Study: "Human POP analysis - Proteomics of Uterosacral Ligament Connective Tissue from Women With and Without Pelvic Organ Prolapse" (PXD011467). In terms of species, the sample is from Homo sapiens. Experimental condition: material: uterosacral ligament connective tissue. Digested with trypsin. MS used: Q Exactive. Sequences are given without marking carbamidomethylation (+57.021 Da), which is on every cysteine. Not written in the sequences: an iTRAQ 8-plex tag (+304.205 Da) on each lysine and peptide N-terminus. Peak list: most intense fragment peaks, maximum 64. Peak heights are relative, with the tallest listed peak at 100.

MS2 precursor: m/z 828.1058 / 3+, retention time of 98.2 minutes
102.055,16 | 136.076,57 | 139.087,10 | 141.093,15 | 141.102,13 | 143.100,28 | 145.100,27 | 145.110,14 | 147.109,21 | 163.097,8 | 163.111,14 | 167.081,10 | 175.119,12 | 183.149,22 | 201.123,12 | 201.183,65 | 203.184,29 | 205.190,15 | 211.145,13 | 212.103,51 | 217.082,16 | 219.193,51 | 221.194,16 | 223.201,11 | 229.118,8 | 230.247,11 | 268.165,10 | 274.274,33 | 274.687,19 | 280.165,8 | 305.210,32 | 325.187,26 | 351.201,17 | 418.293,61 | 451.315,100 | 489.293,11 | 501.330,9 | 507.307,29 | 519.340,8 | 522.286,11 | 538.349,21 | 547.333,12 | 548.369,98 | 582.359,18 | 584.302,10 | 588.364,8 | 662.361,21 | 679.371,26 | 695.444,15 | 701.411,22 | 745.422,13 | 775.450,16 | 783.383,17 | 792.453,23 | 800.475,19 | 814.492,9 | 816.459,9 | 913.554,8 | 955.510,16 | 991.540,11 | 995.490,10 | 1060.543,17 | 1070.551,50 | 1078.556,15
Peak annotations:
y_1: 451.315
y_2: 582.359
y_3: 745.422
y_4: 816.459
b_1: 418.293
b_2: 547.333
b_3: 662.361
b_4: 775.450
b_6: 991.540
b_7: 1078.556
b_7-18: 1060.543
a_2: 519.340
E immonium: 102.055
Y immonium: 136.076
whole tag: 305.210
Assignment: LEDLSESIVNDFAYMK (high, 98%)
PTMs: only the fixed ones
Calculated monoisotopic mass: 2481.2923 Da
Precursor mass error: +1.3 ppm
Intensity explained: 29%
Species: Homo sapiens
Order not fixed by the main ion series: S5-E6, I8-F12